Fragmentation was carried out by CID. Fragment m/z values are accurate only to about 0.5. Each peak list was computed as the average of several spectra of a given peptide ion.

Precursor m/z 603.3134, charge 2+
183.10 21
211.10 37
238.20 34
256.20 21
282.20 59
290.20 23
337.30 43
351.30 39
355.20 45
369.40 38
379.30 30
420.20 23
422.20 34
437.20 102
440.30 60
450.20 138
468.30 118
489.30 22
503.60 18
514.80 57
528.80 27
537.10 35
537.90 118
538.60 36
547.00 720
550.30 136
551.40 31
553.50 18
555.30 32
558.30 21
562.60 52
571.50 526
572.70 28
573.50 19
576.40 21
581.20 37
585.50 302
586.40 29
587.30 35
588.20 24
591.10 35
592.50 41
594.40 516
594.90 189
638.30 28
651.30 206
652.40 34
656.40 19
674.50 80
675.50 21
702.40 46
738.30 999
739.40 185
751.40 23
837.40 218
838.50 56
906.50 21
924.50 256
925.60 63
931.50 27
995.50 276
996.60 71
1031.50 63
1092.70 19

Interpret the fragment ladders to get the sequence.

The precursor at m/z 603.3134 with charge 2+ has a neutral mass of 1204.612 Da.

From a start of water plus a proton (19.018), the y ions read from the C-terminal end:
y2 290.20: +271.18 = a gap that fits D + R (order open)
y3 437.20: +147.00 = maybe F, or M(+15.99)
y4 550.30: +113.10 = L/I
y5 651.30: +101.00 = T
y6 738.30: +87.00 = S
y7 837.40: +99.10 = V
y8 924.50: +87.10 = S
y9 995.50: +71.00 = A
Subtract the last y ion from the whole peptide (MH+): 210.12 = a gap that fits L/I + P (order open)

b ions read from the N-terminal end; the starting point is a proton (1.007):
b2 211.10: +210.09 = a gap that fits L/I + P (order open)
b3 282.20: +71.10 = A
b ion 468.30: +186.10 = a gap that fits W, or A + D, or E + G, or S + V (order open)
b ion 555.30: +87.00 = S
b ion 656.40: +101.10 = T
b ion 1031.50: +375.10 = a stretch that the mass alone does not identify
Delta mass, final b ion to full peptide (MH+ minus water): 156.11 = R

The complement of y 290.20 lies 115.07 from b 1031.50: D

Together the steps give [210.09]ASVSTL[147.00]DR, with each open stretch written as its mass. Any L could be I.

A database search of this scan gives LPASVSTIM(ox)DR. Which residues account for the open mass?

210.09 = LP (calculated 210.137)
147.00 = M(ox) (calculated 147.035)
The whole peptide comes to 1204.612 Da, against 1204.612 measured.

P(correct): 0.99
Peak annotations: 183.10 = a2, 211.10 = b2, 282.20 = b3, 290.20 = y2, 351.30 = b4-H2O, 420.20 = y3-NH3, 437.20 = y3, 440.30 = a5, 450.20 = b5-H2O, 468.30 = b5, 537.90 = y10-H2O 2+, 547.00 = y10 2+, 550.30 = y4, 551.40 = y4 iso1, 555.30 = b6, 594.40 = p-H2O 2+, 638.30 = b7-H2O, 651.30 = y5, 652.40 = y5 iso1, 656.40 = b7, 738.30 = y6, 739.40 = y6 iso1, 751.40 = b8-H2O, 837.40 = y7, 838.50 = y7 iso1, 906.50 = y8-H2O, 924.50 = y8, 925.60 = y8 iso1, 995.50 = y9, 996.60 = y9 iso1, 1031.50 = b10